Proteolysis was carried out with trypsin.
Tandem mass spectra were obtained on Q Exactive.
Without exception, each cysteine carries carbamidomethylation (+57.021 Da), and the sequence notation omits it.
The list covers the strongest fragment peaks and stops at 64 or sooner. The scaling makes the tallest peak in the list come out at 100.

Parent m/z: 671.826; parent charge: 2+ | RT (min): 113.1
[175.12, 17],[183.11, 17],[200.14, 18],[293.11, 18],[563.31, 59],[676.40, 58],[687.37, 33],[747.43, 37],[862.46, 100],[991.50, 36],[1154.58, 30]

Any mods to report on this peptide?
No, nothing to report.

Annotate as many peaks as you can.
175.12 (y1), 293.11 (int. YE), 563.31 (y5), 676.40 (y6), 747.43 (y7), 862.46 (y8), 991.50 (y9), 1154.58 (y10)

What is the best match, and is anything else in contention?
{"TSYEDAITSLSR": 0.99}

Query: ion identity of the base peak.
m/z 862.46, ion y8, the last 8 residues (DAITSLSR), charge 1+.

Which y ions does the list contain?
y1, y5, y6, y7, y8, y9 and y10.

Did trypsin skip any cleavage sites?
Missed sites: 0.

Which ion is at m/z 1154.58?
m/z 1154.58 is identified as y10, representing the last 10 residues (YEDAITSLSR), charge 1+.